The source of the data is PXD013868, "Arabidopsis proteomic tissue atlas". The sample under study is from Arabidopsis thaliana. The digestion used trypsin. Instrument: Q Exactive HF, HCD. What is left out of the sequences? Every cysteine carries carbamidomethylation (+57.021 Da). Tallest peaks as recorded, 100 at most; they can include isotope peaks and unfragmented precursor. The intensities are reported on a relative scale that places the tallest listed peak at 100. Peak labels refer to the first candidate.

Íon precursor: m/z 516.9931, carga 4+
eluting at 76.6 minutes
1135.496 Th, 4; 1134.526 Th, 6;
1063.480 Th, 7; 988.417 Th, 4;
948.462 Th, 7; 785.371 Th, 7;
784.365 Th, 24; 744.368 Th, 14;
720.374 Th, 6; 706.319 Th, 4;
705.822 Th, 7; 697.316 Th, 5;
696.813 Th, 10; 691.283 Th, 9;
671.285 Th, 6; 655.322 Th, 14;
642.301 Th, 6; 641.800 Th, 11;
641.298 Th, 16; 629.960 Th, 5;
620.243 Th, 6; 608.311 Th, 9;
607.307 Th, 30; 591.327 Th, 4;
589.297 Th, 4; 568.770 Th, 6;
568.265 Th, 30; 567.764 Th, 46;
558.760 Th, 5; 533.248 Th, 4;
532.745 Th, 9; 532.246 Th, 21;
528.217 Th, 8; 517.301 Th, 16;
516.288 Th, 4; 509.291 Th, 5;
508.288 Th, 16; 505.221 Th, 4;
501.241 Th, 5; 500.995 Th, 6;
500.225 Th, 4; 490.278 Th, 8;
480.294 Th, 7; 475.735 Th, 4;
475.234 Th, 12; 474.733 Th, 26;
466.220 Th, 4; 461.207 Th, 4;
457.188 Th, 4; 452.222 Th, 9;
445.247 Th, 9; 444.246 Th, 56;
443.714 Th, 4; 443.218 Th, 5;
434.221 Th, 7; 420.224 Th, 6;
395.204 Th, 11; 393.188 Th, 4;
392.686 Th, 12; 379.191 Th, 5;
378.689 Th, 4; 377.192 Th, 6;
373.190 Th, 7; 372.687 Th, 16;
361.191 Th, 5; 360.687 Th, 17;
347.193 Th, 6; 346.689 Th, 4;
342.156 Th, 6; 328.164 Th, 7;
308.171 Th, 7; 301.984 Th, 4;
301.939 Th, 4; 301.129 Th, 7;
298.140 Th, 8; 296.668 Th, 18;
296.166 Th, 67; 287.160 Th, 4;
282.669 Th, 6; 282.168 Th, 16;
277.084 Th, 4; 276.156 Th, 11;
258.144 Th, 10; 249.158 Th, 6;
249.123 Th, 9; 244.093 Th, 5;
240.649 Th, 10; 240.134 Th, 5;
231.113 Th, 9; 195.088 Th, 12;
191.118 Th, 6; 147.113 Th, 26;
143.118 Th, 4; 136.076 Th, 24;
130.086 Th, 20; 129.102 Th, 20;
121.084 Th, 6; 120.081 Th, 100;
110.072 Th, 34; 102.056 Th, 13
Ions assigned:
102.056 → immonium E
110.072 → immonium H
120.081 → immonium F
121.084 → immonium F iso1
129.102 → y1-H2O
130.086 → y1-NH3
136.076 → immonium Y
143.118 → a2
147.113 → y1
195.088 → internal-GH
244.093 → internal-ADG
258.144 → y2-H2O
276.156 → y2
277.084 → internal-M(ox)E
298.140 → internal-PAE
301.129 → internal-HY
308.171 → b3
328.164 → b6 2+
342.156 → internal-GFH
347.193 → y3
372.687 → y6 2+
373.190 → y6 2+ iso1
377.192 → b4-H2O
392.686 → b7 2+
393.188 → b7 2+ iso1
395.204 → b4
444.246 → y4
445.247 → y4 iso1
466.220 → b8 2+
474.733 → y8 2+
475.234 → y8 2+ iso1
475.735 → y8 2+ iso2
480.294 → a5
490.278 → b5-H2O
500.995 → p-CH4SO 4+
505.221 → internal-GFHY
508.288 → b5
509.291 → b5 iso1
532.246 → y9 2+
532.745 → y9 2+ iso1
533.248 → y9 2+ iso2
558.760 → y10-H2O 2+
567.764 → y10 2+
568.265 → y10 2+ iso1
568.770 → y10 2+ iso2
589.297 → y5-H2O
591.327 → b6-CH4SO
607.307 → y5
608.311 → y5 iso1
641.298 → y11 2+
641.800 → y11 2+ iso1
642.301 → y11 2+ iso2
655.322 → b6
696.813 → y12-H2O 2+
697.316 → y12-H2O 2+ iso1
705.822 → y12 2+
706.319 → y12 2+ iso1
744.368 → y6
784.365 → b7
785.371 → b7 iso1
948.462 → y8
1063.480 → y9
1134.526 → y10
Interpretation: LGHSLM(ox)EFADGFHYPAEK, 0.99
PTMs: oxidation on M6
Molecular formula: C94H133N23O28S
Calculated mass: 2063.9411 Da
Bonds covered: 14 of 17
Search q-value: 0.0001
Residues the ladder does not order: L1-H3, G11-F12